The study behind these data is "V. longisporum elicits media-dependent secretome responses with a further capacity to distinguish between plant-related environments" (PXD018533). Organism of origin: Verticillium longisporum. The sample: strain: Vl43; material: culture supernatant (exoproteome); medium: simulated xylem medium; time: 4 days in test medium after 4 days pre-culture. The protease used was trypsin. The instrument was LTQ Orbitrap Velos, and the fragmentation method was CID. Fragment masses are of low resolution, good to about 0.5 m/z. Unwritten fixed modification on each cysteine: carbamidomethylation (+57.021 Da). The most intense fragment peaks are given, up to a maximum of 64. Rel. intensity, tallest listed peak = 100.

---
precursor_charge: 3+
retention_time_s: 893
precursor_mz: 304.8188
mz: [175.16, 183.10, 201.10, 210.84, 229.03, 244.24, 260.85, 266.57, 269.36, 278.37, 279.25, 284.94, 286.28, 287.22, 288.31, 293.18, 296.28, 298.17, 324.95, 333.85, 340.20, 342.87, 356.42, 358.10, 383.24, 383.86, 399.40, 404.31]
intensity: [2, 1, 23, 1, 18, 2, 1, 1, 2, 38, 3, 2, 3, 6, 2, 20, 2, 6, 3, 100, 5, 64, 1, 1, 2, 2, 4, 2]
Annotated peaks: y5++ 278.37, y6++ +E 342.87, y7++ +L 399.40, b7++ 383.86, b3-H2O 340.20, a2 201.10, b2 or y6+++ 229.03, b6++ or y6-H2O++ 333.85
Suggested sequence: DLEGDHVK
ID confidence: 0.99
Modified residues: none; Calculated monoisotopic mass: 911.4349 Da; Intensity explained: 80%; Cleavages seen: 4 of 7; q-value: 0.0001; Observed mass: 911.435 Da; Residues whose order the peaks leave open: G4-V7